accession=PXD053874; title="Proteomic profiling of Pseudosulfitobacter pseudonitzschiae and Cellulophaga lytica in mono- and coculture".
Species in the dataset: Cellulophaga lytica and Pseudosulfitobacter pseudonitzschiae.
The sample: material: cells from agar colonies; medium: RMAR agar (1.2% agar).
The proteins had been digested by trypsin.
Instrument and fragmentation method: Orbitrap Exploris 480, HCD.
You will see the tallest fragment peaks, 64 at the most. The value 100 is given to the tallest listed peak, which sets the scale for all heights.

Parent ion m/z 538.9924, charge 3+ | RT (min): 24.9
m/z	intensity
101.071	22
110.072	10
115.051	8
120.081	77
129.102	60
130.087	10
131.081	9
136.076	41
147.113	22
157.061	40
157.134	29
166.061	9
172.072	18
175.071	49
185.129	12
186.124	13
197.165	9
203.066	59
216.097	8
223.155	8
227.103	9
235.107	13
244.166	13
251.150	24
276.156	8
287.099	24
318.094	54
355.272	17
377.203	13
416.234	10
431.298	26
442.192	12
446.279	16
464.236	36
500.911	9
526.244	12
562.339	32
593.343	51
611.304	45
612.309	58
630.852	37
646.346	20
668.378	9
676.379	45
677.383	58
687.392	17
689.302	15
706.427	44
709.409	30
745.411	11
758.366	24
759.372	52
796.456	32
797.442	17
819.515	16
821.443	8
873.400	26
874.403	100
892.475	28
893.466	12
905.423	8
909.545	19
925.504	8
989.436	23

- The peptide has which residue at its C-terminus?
  Lysine, symbol K.

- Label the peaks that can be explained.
  y1 (147.113), y4 (446.279), y5 (593.343), y6 (706.427), y7 (819.515), y11²⁺ (630.852), y12²⁺ (687.392), b3 (355.272), b7 (796.456), b8 (909.545), y1-H2O (129.102), y1-NH3 (130.087), int. PESQ (442.192), immonium Q (101.071), immonium F (120.081)

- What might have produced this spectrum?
  - KIIPESQILFGNKK [99%]
Apparently also in the isolation window: SDDFFSTEK/2 at m/z 538.23, with b2 (203.066), y2 (276.156), b3 (318.094), y3 (377.203), y4 (464.236), y5 (611.304), y7 (873.400)